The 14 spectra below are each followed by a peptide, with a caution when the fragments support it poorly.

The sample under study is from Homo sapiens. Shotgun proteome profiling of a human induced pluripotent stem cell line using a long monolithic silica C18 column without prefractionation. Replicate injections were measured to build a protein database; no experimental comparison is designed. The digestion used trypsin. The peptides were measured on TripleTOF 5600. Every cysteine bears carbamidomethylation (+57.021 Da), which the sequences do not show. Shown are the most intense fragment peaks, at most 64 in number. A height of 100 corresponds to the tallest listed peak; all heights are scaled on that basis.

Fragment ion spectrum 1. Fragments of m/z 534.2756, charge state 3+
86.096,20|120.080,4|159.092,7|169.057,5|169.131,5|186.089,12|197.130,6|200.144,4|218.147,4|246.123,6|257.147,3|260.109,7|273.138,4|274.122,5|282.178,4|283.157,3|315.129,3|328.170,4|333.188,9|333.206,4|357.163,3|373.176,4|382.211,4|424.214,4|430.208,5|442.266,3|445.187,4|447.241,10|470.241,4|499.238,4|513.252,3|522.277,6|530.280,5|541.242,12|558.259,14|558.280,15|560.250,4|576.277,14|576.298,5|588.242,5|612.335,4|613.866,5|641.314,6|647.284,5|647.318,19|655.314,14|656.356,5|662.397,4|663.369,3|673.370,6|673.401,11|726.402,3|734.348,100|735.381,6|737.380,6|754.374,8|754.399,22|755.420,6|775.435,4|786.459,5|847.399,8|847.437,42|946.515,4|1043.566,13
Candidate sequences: {"GQVCLPVISAENWK": "very likely, 90%"}
Explained peaks: 86.096 is imm(L/I), 159.092 is imm(W), 186.089 is b2, 197.130 is int PV, 260.109 is int VC, 274.122 is int CL, 315.129 is int AEN, 333.188 is y2, 424.214 is y7++, 430.208 is y3-NH3, 445.187 is b4, 447.241 is y3, 522.277 is y9++, 530.280 is a5, 541.242 is b5-NH3, 558.259 is y4-H2O, 558.280 is b5, 576.277 is y4, 647.318 is y5, 655.314 is b6, 726.402 is a7, 734.348 is y6, 754.399 is b7, 847.437 is y7, 946.515 is y8, 1043.566 is y9

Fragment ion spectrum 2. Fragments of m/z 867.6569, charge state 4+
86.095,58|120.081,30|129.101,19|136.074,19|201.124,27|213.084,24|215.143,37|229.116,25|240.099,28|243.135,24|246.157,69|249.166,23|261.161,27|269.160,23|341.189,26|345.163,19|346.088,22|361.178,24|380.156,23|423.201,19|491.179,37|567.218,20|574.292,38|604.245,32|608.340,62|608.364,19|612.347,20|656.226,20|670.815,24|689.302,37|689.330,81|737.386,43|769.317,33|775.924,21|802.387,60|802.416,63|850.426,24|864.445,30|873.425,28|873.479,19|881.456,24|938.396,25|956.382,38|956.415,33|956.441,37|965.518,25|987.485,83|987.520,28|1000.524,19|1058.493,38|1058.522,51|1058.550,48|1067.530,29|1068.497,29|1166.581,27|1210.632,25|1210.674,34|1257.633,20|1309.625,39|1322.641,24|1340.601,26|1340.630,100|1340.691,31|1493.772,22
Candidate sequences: {"EIIQQGPDWLELSEMTEQPDYDLETFVNK": "very likely, 90%"}
Explained peaks: 86.095 is imm(L/I), 120.081 is imm(F), 136.074 is imm(Y), 215.143 is a2, 243.135 is b2, 261.161 is y2, 491.179 is int EMTE, 608.340 is y5, 612.347 is b5, 670.815 is y11++, 737.386 is y6, 1067.530 is b9, 1309.625 is b11, 1322.641 is y11-H2O, 1340.630 is y11

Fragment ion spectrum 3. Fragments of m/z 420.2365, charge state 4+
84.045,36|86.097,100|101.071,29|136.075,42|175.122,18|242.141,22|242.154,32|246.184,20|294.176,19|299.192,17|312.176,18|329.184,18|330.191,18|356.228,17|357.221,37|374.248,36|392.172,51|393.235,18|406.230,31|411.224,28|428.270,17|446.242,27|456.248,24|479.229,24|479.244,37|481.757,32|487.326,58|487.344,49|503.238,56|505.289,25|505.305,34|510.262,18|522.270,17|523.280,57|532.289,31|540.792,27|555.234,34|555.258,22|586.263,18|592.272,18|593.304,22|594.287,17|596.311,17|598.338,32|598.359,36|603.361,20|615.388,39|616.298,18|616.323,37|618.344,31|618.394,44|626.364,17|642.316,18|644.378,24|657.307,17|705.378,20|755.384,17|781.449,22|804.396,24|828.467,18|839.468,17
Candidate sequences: {"LQQSHPLSATQIQVK": "very likely, 90%"}
Explained peaks: 84.045 is imm(Q-NH3), 86.097 is imm(L/I), 101.071 is imm(Q), 242.154 is b2, 246.184 is y2, 357.221 is y3-NH3, 374.248 is y3, 446.242 is b8++, 481.757 is b9++, 487.326 is y4, 523.280 is b10-H2O++, 532.289 is b10++, 596.311 is b11++, 598.359 is y5-NH3, 615.388 is y5

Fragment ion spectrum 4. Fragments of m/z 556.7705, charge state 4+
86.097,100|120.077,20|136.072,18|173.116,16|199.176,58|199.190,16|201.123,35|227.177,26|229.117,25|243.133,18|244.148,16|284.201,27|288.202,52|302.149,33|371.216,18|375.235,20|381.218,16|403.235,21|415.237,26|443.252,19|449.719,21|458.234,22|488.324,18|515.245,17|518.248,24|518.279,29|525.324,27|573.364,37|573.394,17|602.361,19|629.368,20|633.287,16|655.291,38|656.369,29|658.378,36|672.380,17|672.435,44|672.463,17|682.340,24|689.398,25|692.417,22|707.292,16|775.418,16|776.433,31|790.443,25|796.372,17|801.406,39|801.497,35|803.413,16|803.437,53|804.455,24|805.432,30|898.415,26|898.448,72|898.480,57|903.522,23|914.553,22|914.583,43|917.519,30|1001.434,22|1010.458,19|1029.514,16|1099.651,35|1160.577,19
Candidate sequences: {"GRPITMFIPSDVDNYDDIR": "very likely, 90%"}
Explained peaks: 86.097 is imm(L/I), 288.202 is y2, 403.235 is y3, 518.248 is y4, 525.324 is b5, 803.413 is b7, 898.480 is b8-H2O

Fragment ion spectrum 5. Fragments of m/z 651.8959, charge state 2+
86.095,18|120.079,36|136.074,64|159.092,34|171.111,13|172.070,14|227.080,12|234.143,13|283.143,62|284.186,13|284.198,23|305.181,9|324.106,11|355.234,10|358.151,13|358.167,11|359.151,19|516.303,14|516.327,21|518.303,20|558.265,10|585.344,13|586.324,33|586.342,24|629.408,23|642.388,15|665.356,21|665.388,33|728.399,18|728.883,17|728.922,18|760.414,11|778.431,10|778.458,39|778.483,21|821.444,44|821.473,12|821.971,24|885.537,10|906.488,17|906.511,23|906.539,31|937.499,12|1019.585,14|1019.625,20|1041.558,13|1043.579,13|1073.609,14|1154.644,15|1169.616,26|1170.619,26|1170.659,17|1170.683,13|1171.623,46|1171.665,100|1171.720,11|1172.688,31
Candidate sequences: {"GILLQLFGGTRK": "very likely, 90%"}
Explained peaks: 86.095 is imm(L/I), 120.079 is imm(F), 171.111 is b2, 284.198 is b3, 518.303 is y5, 778.458 is y7, 906.511 is y8, 1019.585 is y9

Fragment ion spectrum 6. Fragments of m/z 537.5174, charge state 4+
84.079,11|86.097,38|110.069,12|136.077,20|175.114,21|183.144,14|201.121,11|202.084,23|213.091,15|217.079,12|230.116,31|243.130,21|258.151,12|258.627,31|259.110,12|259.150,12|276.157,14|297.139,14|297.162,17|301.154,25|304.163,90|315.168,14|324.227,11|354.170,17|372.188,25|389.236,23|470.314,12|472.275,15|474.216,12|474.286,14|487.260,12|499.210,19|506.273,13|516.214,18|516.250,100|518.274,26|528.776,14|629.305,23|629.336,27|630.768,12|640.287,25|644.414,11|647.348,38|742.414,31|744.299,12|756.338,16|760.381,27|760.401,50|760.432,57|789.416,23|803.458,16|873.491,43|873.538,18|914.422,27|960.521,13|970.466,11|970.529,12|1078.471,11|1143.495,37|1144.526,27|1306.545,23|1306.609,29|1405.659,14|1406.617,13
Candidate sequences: {"TQAVFNHTEDYVLLPDER": "very likely, 90%"}
Explained peaks: 86.097 is imm(L/I), 110.069 is imm(H), 136.077 is imm(Y), 213.091 is b2-NH3, 230.116 is b2, 258.627 is y4++, 301.154 is b3, 304.163 is y2, 315.168 is y5++, 499.210 is y4-NH3, 516.250 is y4, 629.336 is y5, 742.414 is y6, 1143.495 is b10, 1306.545 is b11, 1405.659 is b12

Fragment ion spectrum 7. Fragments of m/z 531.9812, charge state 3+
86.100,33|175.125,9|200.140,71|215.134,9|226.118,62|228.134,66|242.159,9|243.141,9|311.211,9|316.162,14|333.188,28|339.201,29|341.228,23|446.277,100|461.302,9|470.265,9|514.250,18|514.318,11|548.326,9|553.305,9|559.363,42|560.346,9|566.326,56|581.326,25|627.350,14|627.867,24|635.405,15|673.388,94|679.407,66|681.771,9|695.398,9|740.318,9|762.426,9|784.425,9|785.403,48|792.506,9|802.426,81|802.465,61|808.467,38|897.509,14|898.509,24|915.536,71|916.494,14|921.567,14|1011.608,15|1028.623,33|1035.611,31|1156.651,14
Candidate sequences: {"LGPHHFLLLYQKK": "likely, 80%"}
Explained peaks: 566.326 is y4, 679.407 is y5, 784.425 is b7-H2O, 792.506 is y6, 802.426 is b7, 897.509 is b8-H2O, 915.536 is b8, 1028.623 is b9, 1035.611 is y8-NH3

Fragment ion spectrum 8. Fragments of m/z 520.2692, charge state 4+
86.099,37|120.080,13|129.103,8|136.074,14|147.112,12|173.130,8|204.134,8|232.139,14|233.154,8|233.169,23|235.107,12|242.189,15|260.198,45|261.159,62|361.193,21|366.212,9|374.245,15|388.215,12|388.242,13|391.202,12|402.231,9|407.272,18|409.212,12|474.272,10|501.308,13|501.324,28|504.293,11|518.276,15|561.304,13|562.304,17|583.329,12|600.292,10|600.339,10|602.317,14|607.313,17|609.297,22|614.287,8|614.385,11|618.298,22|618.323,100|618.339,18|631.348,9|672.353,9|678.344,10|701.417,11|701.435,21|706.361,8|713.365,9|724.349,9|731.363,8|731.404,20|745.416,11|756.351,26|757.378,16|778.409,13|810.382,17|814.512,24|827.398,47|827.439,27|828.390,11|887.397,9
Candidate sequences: {"FLSVSFM(ox)SQLLSSNNFLK": "very likely, 90%"}
Explained peaks: 86.099 is imm(L/I), 120.080 is imm(F), 129.103 is y1-H2O, 147.112 is y1, 204.134 is y3++, 233.169 is a2, 260.198 is y2, 261.159 is b2, 407.272 is y3, 618.323 is y5-NH3, 810.382 is b7-H2O, 828.390 is b7

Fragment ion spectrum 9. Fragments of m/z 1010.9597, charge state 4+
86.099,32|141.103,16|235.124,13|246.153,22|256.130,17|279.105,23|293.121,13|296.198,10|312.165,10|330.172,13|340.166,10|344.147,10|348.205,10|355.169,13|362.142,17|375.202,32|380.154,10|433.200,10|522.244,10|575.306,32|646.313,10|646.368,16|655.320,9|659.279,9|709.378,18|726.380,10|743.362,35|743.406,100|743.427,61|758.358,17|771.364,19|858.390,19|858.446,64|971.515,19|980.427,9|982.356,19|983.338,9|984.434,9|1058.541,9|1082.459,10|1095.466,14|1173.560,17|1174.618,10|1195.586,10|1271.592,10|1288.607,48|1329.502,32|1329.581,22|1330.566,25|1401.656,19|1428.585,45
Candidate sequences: {"AYLLCHPDDEDVLDNVDYYESLLDDSIDPASIEAR": "very likely, 90%"}
Explained peaks: 86.099 is imm(L/I), 246.153 is y2, 256.130 is int PAS, 344.147 is int EDV, 375.202 is y3, 575.306 is y5, 726.380 is y7-NH3, 743.406 is y7, 758.358 is b6, 771.364 is b13++, 858.446 is y8, 971.515 is y9, 984.434 is b17-NH3++, 1058.541 is y10, 1173.560 is y11, 1271.592 is y12-NH3, 1288.607 is y12, 1428.585 is b12

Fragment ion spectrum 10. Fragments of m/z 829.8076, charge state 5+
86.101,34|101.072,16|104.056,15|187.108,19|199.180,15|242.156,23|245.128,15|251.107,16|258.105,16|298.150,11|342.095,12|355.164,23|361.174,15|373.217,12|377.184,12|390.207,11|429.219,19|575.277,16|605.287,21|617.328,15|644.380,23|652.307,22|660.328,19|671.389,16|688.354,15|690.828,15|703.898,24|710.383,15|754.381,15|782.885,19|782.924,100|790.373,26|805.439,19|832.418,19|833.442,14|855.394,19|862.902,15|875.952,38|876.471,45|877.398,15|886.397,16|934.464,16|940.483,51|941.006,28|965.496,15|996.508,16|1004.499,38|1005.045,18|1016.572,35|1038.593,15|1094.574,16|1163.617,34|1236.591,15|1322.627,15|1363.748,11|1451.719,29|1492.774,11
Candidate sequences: {"VSADGSQEPTHDILQMLSDLQESVASSRPQEVSAYLTR": "toss-up, 60%"}
Explained peaks: 101.072 is imm(Q), 104.056 is imm(M), 187.108 is b2, 355.164 is b4-H2O, 710.383 is y6, 855.394 is b16++, 875.952 is y16++, 940.483 is y17++, 1004.499 is y18++, 1163.617 is y10

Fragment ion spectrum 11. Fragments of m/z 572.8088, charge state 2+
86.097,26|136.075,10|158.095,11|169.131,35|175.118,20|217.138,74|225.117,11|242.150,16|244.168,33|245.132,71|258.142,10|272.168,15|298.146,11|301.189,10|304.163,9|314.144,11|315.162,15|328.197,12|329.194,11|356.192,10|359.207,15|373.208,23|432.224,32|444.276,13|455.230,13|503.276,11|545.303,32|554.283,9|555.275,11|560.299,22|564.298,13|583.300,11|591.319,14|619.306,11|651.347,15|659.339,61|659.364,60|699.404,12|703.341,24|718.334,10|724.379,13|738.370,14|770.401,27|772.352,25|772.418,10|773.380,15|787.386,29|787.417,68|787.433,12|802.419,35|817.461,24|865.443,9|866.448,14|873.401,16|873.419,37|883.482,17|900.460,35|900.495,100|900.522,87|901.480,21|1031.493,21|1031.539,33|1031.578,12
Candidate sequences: {"IMLQNLQER": "near certain, 99%"}
Explained peaks: 86.097 is imm(L/I), 158.095 is y1-NH3, 175.118 is y1, 217.138 is a2, 245.132 is b2, 304.163 is y2, 356.192 is int LQN, 432.224 is y3, 545.303 is y4, 564.298 is precursor-NH3++, 583.300 is b5-NH3, 659.339 is y5, 787.417 is y6, 900.495 is y7, 1031.539 is y8

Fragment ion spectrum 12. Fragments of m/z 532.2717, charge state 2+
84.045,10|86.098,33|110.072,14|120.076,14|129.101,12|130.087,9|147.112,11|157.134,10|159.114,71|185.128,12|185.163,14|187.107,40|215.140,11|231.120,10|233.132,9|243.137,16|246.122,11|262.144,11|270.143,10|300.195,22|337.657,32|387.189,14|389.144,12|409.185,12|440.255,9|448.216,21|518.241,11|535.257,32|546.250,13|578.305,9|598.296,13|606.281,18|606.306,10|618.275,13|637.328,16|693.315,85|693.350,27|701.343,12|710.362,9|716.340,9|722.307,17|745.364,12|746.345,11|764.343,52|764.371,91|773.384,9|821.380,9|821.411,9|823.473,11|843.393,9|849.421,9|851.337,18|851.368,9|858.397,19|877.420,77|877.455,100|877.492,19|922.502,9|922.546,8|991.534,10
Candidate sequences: {"SVLASASWDK": "near certain, 99%"}
Explained peaks: 86.098 is imm(L/I), 129.101 is y1-H2O, 130.087 is y1-NH3, 147.112 is y1, 157.134 is int LA-CO, 159.114 is a2, 185.128 is int LA, 187.107 is b2, 262.144 is y2, 300.195 is b3, 389.144 is int SWD, 440.255 is b5-H2O, 448.216 is y3, 535.257 is y4, 606.281 is y5, 693.315 is y6, 746.345 is y7-H2O, 764.371 is y7, 877.455 is y8

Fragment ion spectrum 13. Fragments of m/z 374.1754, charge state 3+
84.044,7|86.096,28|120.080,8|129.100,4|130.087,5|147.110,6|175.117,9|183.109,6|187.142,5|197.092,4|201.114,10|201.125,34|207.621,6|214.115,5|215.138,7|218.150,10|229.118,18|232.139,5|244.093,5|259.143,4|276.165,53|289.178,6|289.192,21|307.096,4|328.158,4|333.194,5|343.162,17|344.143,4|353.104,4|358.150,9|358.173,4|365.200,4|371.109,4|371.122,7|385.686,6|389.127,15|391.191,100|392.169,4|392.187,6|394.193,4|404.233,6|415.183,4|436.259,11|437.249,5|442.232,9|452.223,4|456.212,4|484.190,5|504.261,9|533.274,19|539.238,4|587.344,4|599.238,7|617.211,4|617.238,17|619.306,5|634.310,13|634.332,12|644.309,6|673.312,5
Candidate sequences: {"DLEGSDIDTR": "near certain, 99%"}
Explained peaks: 84.044 is imm(E-H2O), 86.096 is imm(L/I), 175.117 is y1, 201.125 is a2, 229.118 is b2, 259.143 is y2-NH3, 276.165 is y2, 344.143 is int DID, 389.127 is int EGSD, 391.191 is y3, 415.183 is b4, 617.238 is b6, 619.306 is y5

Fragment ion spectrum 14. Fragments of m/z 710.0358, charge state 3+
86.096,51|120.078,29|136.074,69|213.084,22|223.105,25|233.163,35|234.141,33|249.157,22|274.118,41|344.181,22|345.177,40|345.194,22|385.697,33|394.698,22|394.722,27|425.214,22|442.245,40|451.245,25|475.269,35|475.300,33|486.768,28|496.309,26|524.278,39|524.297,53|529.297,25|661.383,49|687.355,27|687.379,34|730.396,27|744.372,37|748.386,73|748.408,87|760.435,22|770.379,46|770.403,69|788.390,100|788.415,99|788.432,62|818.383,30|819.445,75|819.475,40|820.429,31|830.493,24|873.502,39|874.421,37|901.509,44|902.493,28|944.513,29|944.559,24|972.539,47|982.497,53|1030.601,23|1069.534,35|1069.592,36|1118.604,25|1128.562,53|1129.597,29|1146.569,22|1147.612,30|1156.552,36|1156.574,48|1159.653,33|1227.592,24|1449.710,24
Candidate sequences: {"NRPGVYTLASSYASWIQSK": "near certain, 99%"}
Explained peaks: 86.096 is imm(L/I), 136.074 is imm(Y), 234.141 is y2, 274.118 is int SW, 344.181 is b6++, 345.177 is y3-NH3, 385.697 is b7-H2O++, 442.245 is b8-H2O++, 451.245 is b8++, 486.768 is b9++, 524.297 is b5, 687.355 is b6, 730.396 is y6-H2O, 748.408 is y6, 770.403 is b7-H2O, 788.415 is b7, 818.383 is b15-H2O++, 819.445 is y7, 972.539 is b9, 982.497 is y8, 1069.534 is y9, 1118.604 is a11, 1128.562 is b11-H2O, 1146.569 is b11, 1156.574 is y10, 1227.592 is y11, 1449.710 is b14-H2O